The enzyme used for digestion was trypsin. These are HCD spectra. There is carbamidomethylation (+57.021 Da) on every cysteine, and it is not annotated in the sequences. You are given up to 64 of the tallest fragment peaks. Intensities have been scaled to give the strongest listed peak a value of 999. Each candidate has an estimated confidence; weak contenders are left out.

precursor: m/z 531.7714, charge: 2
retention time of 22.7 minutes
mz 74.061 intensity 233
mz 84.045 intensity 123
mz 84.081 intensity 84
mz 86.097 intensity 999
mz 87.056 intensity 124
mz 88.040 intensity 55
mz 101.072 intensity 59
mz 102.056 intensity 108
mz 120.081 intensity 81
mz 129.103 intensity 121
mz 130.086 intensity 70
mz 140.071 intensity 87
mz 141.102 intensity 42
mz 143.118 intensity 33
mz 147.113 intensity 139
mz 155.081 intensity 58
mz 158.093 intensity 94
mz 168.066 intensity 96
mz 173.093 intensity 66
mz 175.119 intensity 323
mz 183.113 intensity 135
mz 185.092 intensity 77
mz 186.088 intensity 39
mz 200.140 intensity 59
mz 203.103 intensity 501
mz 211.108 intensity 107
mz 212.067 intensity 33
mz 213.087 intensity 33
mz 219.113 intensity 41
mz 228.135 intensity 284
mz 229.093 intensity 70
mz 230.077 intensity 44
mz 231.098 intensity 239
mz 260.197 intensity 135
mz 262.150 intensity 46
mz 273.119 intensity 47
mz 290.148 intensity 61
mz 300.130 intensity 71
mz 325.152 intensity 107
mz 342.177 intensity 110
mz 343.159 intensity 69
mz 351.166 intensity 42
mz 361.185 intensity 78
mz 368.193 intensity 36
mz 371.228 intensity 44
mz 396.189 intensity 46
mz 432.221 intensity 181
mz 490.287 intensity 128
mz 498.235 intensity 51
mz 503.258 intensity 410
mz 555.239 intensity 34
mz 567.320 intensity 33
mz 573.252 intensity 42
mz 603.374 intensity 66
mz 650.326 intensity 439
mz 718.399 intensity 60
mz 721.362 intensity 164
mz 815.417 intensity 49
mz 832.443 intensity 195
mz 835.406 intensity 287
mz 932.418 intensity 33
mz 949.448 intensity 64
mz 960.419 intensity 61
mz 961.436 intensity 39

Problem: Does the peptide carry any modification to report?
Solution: No modifications to list.

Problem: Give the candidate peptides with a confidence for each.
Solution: LNNAFAAADR
Conf.: 0.99

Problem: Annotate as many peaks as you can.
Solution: 86.097 [imm(L/I)] | 87.056 [imm(N)] | 88.040 [imm(D)] | 120.081 [imm(F)] | 158.093 [y1-NH3] | 175.119 [y1] | 186.088 [int(NA)] | 200.140 [a2] | 211.108 [b2-NH3] | 219.113 [int(AF)] | 228.135 [b2] | 229.093 [int(NN)] | 273.119 [y2-NH3] | 290.148 [y2] | 300.130 [int(NNA)] | 325.152 [b3-NH3] | 342.177 [b3] | 361.185 [y3] | 396.189 [b4-NH3] | 432.221 [y4] | 503.258 [y5] | 650.326 [y6] | 721.362 [y7] | 835.406 [y8] | 932.418 [y9-NH3] | 949.448 [y9]

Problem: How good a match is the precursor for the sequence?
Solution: Theoretical m/z 531.7700; mass error +2.7 ppm.

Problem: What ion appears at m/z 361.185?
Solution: The ion y3 accounts for m/z 361.185: the last 3 residues (ADR), charge 1+.